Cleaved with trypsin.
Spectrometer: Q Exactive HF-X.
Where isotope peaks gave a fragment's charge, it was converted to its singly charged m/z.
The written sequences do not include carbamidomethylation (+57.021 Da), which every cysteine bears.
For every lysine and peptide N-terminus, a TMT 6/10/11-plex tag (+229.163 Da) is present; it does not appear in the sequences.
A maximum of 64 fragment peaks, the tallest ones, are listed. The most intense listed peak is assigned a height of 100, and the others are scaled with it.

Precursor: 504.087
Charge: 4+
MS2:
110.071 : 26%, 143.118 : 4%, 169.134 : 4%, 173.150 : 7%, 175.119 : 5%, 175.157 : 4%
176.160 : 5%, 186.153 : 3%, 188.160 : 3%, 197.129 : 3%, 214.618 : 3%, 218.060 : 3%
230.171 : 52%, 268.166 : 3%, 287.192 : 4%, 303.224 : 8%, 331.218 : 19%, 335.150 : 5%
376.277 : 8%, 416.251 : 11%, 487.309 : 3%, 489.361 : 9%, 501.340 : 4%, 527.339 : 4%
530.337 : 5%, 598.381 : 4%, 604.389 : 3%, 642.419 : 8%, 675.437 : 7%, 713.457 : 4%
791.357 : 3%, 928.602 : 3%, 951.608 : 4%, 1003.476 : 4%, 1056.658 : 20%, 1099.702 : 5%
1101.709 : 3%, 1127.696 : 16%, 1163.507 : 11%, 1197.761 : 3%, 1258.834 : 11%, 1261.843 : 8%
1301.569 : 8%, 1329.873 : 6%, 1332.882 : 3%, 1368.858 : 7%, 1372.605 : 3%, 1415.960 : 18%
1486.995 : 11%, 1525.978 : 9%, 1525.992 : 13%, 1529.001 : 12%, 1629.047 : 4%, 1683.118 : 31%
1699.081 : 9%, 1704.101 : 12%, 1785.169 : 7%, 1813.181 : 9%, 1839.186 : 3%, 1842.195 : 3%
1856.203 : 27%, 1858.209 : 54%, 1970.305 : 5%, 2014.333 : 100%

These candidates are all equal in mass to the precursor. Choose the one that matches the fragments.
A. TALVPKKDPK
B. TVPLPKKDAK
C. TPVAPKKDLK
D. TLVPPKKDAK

Choice C, TPVAPKKDLK.

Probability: 0.99
Explained peaks: 230.171 = cleaved tag; 1683.118 = y9; 331.218 = b1; 1415.960 = y6; 1486.995 = y7; 489.361 = y2; 303.224 = a1; 376.277 = y1; 527.339 = b3; 598.381 = b4; 604.389 = y3